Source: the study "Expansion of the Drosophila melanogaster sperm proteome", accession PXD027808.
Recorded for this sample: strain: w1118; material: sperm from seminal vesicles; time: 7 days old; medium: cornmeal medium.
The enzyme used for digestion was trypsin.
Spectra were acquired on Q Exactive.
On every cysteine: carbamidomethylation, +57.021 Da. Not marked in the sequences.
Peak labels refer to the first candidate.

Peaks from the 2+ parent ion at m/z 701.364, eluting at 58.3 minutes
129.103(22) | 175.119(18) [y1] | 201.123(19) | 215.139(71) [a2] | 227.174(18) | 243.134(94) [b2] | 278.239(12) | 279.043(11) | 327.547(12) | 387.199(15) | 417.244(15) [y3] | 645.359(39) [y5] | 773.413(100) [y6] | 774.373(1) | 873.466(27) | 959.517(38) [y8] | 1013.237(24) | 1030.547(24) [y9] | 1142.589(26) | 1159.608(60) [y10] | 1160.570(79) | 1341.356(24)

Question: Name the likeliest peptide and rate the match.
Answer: IEEASVQIDELR
Match confidence: very high, 99%

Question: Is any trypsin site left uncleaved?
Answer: None present.

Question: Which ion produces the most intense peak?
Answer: The peak at m/z 773.413 is y6: the last 6 residues (QIDELR), charge 1+.

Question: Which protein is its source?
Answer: Dynein-1, subspecies f (Dhc98D, Q9VAV5), residues 3666 to 3677; number of other genes with the same peptide: 1.